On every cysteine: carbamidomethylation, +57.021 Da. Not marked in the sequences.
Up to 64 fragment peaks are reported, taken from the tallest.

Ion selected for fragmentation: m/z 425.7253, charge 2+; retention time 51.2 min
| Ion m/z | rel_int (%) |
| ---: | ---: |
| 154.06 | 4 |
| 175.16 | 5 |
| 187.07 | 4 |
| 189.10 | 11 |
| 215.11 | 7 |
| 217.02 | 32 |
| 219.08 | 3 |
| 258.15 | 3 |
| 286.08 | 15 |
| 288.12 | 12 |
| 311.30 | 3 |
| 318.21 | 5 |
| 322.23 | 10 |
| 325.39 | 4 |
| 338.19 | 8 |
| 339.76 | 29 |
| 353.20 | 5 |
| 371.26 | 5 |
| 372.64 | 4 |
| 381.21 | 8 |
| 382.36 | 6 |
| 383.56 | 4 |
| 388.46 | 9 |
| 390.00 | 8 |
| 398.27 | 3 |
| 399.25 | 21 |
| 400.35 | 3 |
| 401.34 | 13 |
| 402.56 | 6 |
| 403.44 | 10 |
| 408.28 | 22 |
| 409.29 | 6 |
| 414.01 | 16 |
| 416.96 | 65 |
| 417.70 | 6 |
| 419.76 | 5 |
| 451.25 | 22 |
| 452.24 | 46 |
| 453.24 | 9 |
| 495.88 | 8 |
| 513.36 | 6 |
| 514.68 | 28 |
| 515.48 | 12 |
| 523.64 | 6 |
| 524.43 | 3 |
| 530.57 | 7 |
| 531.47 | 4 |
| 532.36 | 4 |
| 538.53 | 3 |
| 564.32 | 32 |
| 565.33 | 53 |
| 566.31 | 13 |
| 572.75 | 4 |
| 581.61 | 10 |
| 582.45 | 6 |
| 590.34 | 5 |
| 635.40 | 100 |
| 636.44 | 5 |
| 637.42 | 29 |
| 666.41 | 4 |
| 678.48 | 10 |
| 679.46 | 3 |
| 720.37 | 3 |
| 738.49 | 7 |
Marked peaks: 175.16 y1 +R | 338.19 y2 +Y | 452.24 y3 +N | 565.33 y4 +I | 678.48 y5 +I | 339.76 y5^2 | 286.08 b3 +GDI | 399.25 b4 +I | 513.36 b5 +N | 381.21 b4-18 | 258.15 a3 | 371.26 a4 | 416.96 parent-18^2 | 400.35 b4+i | 453.24 y3+i | 566.31 y4+i | 679.46 y5+i
Ranked matches:
- GDIINYR | 98%
Theoretical neutral mass: 849.4345 Da | Error: +1.9 ppm | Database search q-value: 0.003 | Source protein: Cmp binding factor 1 (NWMN_1734, A0A0H3KHB0) | Position in protein: 70-76 | Precursor neutral mass: 849.436 Da | Residues the ladder does not order: G1-D2

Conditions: Source species: Staphylococcus aureus subsp. aureus str. Newman. The protease used was trypsin. The data were collected using CID fragmentation. Low-resolution MS/MS; allow 0.5 m/z on fragment masses.